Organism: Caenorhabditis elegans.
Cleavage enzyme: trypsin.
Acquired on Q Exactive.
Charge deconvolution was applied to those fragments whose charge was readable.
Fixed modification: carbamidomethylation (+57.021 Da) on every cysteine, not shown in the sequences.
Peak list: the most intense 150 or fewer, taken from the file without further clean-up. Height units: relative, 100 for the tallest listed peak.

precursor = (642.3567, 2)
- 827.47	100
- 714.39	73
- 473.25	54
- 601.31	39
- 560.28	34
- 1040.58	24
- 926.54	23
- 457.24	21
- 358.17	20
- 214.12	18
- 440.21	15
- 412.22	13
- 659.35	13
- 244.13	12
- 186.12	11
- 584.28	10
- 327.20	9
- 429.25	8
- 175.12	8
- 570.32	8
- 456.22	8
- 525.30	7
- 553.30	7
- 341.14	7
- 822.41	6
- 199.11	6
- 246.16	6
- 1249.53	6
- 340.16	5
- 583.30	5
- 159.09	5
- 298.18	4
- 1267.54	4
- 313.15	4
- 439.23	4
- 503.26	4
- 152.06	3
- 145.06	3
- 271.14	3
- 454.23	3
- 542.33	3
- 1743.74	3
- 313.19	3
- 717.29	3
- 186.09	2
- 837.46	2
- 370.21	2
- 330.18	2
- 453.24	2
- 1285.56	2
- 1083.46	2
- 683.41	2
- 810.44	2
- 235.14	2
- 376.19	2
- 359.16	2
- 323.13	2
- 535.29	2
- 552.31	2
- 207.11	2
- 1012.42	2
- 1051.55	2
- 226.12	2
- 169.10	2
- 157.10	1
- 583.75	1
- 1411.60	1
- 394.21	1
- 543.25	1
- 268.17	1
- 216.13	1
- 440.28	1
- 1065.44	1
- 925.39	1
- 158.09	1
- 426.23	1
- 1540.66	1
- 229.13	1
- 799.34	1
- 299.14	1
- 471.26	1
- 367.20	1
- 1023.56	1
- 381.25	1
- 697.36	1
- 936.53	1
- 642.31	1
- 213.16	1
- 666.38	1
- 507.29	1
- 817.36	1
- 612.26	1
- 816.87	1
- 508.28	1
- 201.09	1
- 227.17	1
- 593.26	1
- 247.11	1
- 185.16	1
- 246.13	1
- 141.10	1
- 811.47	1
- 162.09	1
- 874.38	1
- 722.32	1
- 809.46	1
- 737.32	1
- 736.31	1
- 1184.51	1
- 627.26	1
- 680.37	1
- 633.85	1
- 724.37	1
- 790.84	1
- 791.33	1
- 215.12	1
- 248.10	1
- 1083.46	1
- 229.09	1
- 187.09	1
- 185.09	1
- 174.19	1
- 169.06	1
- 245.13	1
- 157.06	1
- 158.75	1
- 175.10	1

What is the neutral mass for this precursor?
Take the m/z, subtract 1.00728, multiply what remains by 2, and you get 1282.699 Da.

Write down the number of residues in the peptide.
12 amino acid residues.

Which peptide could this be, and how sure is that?
SGVNVLIQPSNR, firm

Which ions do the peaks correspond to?
175.12	y1
376.19	y3
473.25	y4
601.31	y5
714.39	y6
827.47	y7
926.54	y8
1040.58	y9
145.06	b2
244.13	b3
358.17	b4
457.24	b5
570.32	b6
683.41	b7
811.47	b8
158.09	y1-NH3
359.16	y3-NH3
456.22	y4-NH3
583.30	y5-H2O
584.28	y5-NH3
697.36	y6-NH3
809.46	y7-H2O
810.44	y7-NH3
1023.56	y9-NH3
226.12	b3-H2O
340.16	b4-H2O
341.14	b4-NH3
439.23	b5-H2O
440.21	b5-NH3
552.31	b6-H2O
553.30	b6-NH3
666.38	b7-NH3
216.13	a3
330.18	a4
429.25	a5
542.33	a6
157.10	int(GV)
185.09	int(PS)
185.16	int(VL-CO)
186.12	int(VN-CO)
213.16	int(VL)
214.12	int(VN)
227.17	int(LI)
271.14	int(GVN)
299.14	int(PSN)
313.15	int(QPS)
313.19	int(VNV)
327.20	int(NVL)
370.21	int(GVNV)
215.12	int(VN) M+1
245.13	b3 M+1

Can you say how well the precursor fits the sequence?
The mass error is -0.4 ppm, as the calculated m/z is 642.3570.

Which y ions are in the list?
y1, y3, y4, y5, y6, y7, y8 and y9.

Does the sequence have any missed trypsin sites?
Missed sites: 0.